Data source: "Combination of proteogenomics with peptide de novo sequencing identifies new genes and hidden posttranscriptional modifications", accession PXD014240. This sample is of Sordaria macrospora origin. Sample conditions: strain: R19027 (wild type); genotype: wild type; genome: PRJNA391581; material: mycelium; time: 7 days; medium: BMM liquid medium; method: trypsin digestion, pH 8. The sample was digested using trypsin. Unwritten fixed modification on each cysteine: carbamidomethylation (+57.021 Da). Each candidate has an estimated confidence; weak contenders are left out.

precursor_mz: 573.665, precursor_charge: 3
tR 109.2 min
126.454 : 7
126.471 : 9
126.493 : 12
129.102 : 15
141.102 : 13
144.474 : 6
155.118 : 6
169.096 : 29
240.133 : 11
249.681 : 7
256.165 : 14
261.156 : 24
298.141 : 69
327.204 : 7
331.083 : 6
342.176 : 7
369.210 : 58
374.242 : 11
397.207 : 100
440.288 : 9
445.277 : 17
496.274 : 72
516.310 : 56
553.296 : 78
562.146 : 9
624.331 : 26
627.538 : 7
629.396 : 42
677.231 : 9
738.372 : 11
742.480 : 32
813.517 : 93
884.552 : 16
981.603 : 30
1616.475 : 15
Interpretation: [Delta:H(2)C(2)]-VGDVVGANPAAILAALNK
Confidence: 90%
Mods: an acetaldehyde adduct on the N-terminus; Bond coverage: 14 of 17; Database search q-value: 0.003; From protein: Thioredoxin domain-containing protein (SMACR_04684, A0A8S8ZNI7); Residues: 125-142; Protein's organism: Sordaria macrospora; Residues whose order the peaks leave open: V1-D3, N17-K18
Ions assigned: y2+ at 261.156; y3+ at 374.242; y4+ at 445.277; y5+ at 516.310; y6+ at 629.396; y7+ at 742.480; y8+ at 813.517; y9+ at 884.552; y10+ at 981.603; b3+ at 298.141; b4+ at 397.207; b5+ at 496.274; b6+ at 553.296; b7+ at 624.331; b8+ at 738.372; y1-H2O+ at 129.102; a2+ at 155.118; a4+ at 369.210; int PA-CO at 141.102; int PA at 169.096; int PAA at 240.133; int VVG at 256.165; int VGAN at 342.176